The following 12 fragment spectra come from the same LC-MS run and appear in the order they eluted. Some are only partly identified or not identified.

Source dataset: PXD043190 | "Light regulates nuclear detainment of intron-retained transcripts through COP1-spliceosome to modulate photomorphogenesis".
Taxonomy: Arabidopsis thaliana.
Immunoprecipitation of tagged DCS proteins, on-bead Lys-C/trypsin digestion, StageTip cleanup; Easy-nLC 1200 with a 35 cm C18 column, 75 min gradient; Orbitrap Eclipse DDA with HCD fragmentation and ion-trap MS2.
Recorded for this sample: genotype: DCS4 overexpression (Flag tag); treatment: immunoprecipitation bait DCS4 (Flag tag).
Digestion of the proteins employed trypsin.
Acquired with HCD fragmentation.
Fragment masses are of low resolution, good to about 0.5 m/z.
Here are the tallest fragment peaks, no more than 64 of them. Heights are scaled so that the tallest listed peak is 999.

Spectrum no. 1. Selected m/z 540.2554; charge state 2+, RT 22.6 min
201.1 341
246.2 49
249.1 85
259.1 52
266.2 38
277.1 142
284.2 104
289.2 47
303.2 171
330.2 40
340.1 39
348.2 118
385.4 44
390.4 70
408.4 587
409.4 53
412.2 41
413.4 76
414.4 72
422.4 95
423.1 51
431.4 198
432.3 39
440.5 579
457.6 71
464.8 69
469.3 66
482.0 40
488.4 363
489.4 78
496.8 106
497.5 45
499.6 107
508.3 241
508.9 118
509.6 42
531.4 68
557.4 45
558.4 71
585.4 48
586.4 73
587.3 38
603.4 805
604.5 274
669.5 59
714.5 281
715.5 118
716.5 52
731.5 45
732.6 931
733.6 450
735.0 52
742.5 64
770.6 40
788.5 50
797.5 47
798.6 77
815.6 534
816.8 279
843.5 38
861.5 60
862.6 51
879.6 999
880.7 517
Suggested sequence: SLM[+15.9949]ENGEGVK
Probability correct: 99%
Other possibilities: n/a
Calculated mass: 1078.4965 Da
Mass error: -0.2 ppm
Fragment matches: 201.1 is b2; 246.2 is y2; 303.2 is y3; 330.2 is b3-H2O; 348.2 is b3; 431.4 is y8-H2O++; 440.5 is y8++; 496.8 is y9++; 585.4 is y6-H2O; 586.4 is y6-NH3; 603.4 is y6; 604.5 is y6 isotope; 714.5 is y7-H2O; 715.5 is y7-H2O isotope; 732.6 is y7; 733.6 is y7 isotope; 861.5 is y8-H2O; 879.6 is y8; 880.7 is y8 isotope

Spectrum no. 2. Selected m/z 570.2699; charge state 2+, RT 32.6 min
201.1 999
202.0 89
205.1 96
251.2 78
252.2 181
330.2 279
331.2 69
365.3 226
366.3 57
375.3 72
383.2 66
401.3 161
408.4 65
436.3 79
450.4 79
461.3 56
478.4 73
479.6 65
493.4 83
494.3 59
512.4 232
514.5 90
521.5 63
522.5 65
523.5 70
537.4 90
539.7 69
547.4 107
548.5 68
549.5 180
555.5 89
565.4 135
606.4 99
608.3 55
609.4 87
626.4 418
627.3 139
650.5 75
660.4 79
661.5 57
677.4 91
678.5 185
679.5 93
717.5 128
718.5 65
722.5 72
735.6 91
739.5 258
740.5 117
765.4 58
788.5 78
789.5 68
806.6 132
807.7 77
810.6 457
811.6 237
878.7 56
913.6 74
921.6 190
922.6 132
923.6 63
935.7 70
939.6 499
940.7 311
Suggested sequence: AEEAINHLGAD
Probability correct: 99%
Other possibilities: n/a
Calculated mass: 1138.5255 Da
Mass error: -0.2 ppm
Taxon: Arabidopsis thaliana
Fragment matches: 201.1 is b2; 205.1 is y2; 330.2 is b3; 375.3 is y4; 383.2 is b4-H2O; 401.3 is b4; 512.4 is y5; 514.5 is b5; 608.3 is y6-H2O; 609.4 is y6-NH3; 626.4 is y6; 627.3 is y6 isotope; 722.5 is y7-NH3; 739.5 is y7; 740.5 is y7 isotope; 765.4 is b7; 810.6 is y8; 811.6 is y8 isotope; 878.7 is b8; 921.6 is y9-H2O; 922.6 is y9-H2O isotope; 935.7 is b9; 939.6 is y9; 940.7 is y9 isotope

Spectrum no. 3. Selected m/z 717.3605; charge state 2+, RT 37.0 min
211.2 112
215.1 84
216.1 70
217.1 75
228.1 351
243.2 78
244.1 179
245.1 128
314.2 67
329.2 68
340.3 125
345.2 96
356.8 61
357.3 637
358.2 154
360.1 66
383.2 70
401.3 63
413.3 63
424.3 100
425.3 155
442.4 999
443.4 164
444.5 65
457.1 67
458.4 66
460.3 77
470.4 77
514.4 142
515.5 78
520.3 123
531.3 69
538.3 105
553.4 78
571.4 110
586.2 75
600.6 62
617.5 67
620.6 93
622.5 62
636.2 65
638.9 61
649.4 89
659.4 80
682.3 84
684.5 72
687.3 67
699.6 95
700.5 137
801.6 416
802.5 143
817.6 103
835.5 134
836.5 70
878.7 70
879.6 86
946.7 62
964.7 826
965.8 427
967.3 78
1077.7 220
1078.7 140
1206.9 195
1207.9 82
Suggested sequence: INEIYTEEPPTK
Probability correct: 99%
Other possibilities: n/a
Calculated mass: 1432.7086 Da
Mass error: -1.5 ppm
Fragment matches: 211.2 is b2-NH3; 228.1 is b2; 329.2 is a3; 340.3 is b3-NH3; 345.2 is y3; 357.3 is b3; 358.2 is b3 isotope; 401.3 is y7++; 424.3 is y4-H2O; 425.3 is y4-NH3; 442.4 is y4; 443.4 is y4 isotope; 470.4 is b4; 553.4 is y5-H2O; 571.4 is y5; 700.5 is y6; 801.6 is y7; 802.5 is y7 isotope; 835.5 is a7; 946.7 is y8-H2O; 964.7 is y8; 965.8 is y8 isotope; 1077.7 is y9; 1078.7 is y9 isotope; 1206.9 is y10; 1207.9 is y10 isotope

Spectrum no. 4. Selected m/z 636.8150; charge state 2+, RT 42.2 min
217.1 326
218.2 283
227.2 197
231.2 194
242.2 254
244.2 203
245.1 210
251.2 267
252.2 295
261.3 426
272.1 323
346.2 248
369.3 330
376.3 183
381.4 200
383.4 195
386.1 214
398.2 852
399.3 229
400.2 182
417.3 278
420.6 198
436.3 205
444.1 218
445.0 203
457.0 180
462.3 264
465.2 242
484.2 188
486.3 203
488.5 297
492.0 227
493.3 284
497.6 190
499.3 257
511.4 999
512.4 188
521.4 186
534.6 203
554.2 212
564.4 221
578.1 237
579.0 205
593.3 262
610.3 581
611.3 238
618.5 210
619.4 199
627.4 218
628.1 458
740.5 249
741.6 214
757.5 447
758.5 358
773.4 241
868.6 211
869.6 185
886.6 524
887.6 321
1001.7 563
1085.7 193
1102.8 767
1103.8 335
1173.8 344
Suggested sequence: VATDEFVLHNQ
Probability correct: 99%
Other possibilities: n/a
Calculated mass: 1271.6146 Da
Mass error: +0.7 ppm
Fragment matches: 244.2 is y2-NH3 or a3; 261.3 is y2; 272.1 is b3; 369.3 is b4-H2O; 381.4 is y3-NH3; 398.2 is y3; 399.3 is y3 isotope; 444.1 is y7++; 493.3 is y4-H2O; 511.4 is y4; 512.4 is y4 isotope; 610.3 is y5; 611.3 is y5 isotope; 628.1 is p-H2O++; 740.5 is y6-NH3; 757.5 is y6; 868.6 is y7-H2O; 886.6 is y7; 887.6 is y7 isotope; 1001.7 is y8; 1085.7 is y9-NH3; 1102.8 is y9; 1103.8 is y9 isotope; 1173.8 is y10

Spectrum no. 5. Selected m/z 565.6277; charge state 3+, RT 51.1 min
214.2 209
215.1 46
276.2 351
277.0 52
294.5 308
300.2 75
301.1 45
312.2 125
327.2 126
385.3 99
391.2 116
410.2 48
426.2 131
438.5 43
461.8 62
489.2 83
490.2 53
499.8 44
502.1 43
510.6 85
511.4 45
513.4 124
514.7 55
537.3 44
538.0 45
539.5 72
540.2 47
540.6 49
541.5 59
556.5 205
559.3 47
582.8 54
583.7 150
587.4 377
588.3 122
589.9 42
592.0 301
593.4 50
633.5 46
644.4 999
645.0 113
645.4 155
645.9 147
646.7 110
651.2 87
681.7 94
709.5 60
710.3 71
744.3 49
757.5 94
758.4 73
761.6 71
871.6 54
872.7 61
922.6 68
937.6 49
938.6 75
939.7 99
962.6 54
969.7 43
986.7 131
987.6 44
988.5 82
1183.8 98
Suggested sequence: NVLGEPVDNLGPVDTR
Probability correct: 99%
Other possibilities: n/a
Calculated mass: 1693.8635 Da
Mass error: -1.3 ppm
Taxon: Arabidopsis thaliana
Fragment matches: 214.2 is b2; 276.2 is y2; 294.5 is y5++; 327.2 is b3; 391.2 is y3; 513.4 is b5; 587.4 is y5; 588.3 is y5 isotope; 592.0 is y11++; 593.4 is b6-NH3; 644.4 is y6; 709.5 is b7; 757.5 is y7; 871.6 is y8; 938.6 is b9

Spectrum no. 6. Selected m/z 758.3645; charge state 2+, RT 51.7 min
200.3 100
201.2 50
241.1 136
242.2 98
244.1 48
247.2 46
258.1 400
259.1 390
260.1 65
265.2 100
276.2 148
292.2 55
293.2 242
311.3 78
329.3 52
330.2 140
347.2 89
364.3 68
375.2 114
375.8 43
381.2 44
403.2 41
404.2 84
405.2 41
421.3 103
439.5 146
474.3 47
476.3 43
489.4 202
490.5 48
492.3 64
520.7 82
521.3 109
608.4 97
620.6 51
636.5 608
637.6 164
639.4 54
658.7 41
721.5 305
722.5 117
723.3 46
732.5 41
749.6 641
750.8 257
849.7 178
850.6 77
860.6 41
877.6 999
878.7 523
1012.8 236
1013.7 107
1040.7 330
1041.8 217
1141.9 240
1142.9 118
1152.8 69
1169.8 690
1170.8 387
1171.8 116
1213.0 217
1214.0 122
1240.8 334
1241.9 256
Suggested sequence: RNFAFIQYEAQE
Probability correct: 99%
Other possibilities: n/a
Calculated mass: 1514.7154 Da
Mass error: -0.6 ppm
Fragment matches: 276.2 is y2; 329.3 is y3-H2O; 330.2 is y3-NH3; 347.2 is y3; 439.5 is b7++; 476.3 is y4; 489.4 is b4; 490.5 is b4 isotope; 608.4 is a5; 636.5 is b5; 637.6 is b5 isotope; 639.4 is y5; 732.5 is b6-NH3; 860.6 is b7-NH3; 877.6 is b7; 878.7 is b7 isotope; 1040.7 is b8; 1041.8 is b8 isotope; 1152.8 is b9-NH3; 1169.8 is b9; 1170.8 is b9 isotope; 1240.8 is b10; 1241.9 is b10 isotope

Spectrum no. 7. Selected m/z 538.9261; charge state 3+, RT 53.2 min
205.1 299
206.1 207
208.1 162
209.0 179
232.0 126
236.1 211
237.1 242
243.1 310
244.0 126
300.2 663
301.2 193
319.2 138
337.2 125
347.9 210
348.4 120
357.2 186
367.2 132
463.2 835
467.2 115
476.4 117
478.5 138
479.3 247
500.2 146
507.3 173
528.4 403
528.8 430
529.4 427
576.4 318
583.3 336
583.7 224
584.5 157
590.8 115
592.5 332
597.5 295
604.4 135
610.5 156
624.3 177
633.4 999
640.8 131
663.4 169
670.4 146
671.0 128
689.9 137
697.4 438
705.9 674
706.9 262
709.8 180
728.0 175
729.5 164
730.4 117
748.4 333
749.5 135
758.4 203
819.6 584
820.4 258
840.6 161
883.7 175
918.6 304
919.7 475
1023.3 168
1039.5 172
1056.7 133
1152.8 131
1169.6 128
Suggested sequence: GFNLQHVADGLYGSH
Probability correct: 99%
Other possibilities: n/a
Calculated mass: 1613.7587 Da
Mass error: -1.4 ppm
Fragment matches: 205.1 is b2; 243.1 is y2; 300.2 is y3; 319.2 is b3; 463.2 is y4; 528.4 is y10++; 576.4 is y5; 592.5 is y11++; 633.4 is y6; 697.4 is b6; 705.9 is y13++; 748.4 is y7; 749.5 is y7 isotope; 819.6 is y8; 820.4 is y8 isotope; 918.6 is y9; 1039.5 is b10; 1152.8 is b11

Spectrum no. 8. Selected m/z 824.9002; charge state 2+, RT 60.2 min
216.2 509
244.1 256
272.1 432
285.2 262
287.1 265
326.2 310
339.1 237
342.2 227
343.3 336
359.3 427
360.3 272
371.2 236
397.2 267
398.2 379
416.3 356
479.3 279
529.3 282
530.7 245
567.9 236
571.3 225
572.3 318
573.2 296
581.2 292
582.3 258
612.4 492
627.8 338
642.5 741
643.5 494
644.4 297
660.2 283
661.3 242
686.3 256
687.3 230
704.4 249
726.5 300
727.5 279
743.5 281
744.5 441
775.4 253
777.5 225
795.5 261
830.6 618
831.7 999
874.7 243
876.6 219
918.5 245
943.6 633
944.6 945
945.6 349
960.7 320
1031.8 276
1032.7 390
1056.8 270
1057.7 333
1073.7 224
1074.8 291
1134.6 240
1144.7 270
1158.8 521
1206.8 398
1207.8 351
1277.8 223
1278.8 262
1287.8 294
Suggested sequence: GVSQAGVQFYHDLID
Probability correct: 65%
Other possibilities: n/a
Fragment matches: 216.2 is a3; 244.1 is b3; 342.2 is y3-H2O; 581.2 is b7-H2O; 612.4 is y5; 775.4 is y6; 1206.8 is y10; 1207.8 is y10 isotope; 1277.8 is y11

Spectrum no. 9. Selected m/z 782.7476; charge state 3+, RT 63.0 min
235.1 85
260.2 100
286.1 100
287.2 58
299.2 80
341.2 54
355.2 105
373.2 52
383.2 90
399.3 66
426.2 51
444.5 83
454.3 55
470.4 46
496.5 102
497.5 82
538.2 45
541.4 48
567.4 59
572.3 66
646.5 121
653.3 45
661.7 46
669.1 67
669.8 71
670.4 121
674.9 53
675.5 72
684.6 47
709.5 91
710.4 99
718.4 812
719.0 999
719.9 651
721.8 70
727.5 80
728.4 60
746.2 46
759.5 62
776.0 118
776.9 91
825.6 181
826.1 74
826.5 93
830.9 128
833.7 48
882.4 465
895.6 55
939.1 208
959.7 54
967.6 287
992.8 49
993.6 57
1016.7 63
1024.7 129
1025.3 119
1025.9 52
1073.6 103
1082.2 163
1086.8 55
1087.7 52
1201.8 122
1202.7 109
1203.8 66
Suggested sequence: ALNNGLLVDPHDQQ[+0.9840]AISDALLK
Probability correct: 70%
Other possibilities: ALNNGLLVDPHDQ[+0.9840]QAISDALLK 15%; ALNN[+0.9840]GLLVDPHDQQAISDALLK 5%
Localization is not certain.
Fragment matches (best match): 260.2 is y2; 299.2 is b3; 355.2 is y3-H2O; 373.2 is y3; 444.5 is y4; 470.4 is b5; 541.4 is y5-H2O; 646.5 is y6; 670.4 is y12++; 719.0 is y13++; 759.5 is y7; 826.1 is y15++; 882.4 is y16++; 939.1 is y17++; 959.7 is y9; 967.6 is y18++; 1024.7 is y19++

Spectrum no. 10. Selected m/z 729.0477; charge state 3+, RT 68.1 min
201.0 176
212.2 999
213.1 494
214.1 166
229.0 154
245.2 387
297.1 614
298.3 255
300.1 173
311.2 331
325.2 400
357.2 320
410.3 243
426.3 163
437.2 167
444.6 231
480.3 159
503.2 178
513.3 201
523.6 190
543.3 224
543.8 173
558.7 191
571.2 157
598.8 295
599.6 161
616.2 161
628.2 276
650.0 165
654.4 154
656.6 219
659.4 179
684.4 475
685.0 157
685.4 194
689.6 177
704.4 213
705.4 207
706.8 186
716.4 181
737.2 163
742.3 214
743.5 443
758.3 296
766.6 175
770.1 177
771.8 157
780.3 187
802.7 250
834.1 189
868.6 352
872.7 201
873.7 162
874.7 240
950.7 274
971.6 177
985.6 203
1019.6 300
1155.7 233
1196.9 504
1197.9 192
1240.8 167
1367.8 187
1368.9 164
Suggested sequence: GESTQGESIVPNIESIVSPIK picked at isotope +1
Probability correct: 65%
Other possibilities: GESTQGESIVPN[+0.9840]IESIVSPIK 20%
Either deamidation, or the instrument picked a heavier isotope.
Fragment matches (best match): 357.2 is y3; 426.3 is y4-H2O; 444.6 is y4; 503.2 is b5; 598.8 is y11++; 656.6 is y6; 743.5 is y7; 872.7 is y8; 985.6 is y9; 1019.6 is b20++; 1196.9 is y11; 1197.9 is y11 isotope

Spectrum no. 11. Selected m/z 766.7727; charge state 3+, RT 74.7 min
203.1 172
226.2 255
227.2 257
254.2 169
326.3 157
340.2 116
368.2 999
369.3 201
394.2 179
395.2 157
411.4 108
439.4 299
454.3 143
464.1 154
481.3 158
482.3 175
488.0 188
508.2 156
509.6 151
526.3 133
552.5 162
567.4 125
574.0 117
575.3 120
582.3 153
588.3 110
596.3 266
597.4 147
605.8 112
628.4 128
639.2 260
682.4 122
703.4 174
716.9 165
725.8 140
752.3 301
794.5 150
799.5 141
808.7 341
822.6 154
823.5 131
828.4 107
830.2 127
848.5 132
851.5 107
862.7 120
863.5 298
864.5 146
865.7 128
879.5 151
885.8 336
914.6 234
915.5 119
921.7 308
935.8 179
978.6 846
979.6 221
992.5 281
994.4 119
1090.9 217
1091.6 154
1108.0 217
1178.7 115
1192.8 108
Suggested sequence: none found

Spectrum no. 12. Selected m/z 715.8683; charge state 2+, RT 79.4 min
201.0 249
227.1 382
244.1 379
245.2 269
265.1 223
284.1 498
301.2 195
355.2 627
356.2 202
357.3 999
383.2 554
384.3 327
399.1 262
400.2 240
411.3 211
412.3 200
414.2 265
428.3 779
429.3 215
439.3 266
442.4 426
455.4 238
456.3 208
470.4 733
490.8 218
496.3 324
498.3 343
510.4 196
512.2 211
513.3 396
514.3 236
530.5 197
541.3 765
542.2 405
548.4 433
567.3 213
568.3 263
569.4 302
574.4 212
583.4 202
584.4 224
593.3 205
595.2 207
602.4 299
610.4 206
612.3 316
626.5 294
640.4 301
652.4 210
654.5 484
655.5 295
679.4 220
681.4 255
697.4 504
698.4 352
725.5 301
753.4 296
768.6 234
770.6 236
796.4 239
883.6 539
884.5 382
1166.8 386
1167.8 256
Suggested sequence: IGWIALNDPEGVF
Probability correct: 99%
Other possibilities: n/a
Calculated mass: 1429.7242 Da
Mass error: -1.5 ppm
Fragment matches: 265.1 is y2; 357.3 is b3; 442.4 is a4; 470.4 is b4; 541.3 is b5; 548.4 is y5; 626.5 is a6; 654.5 is b6; 768.6 is b7; 883.6 is b8; 884.5 is b8 isotope; 1166.8 is b11; 1167.8 is b11 isotope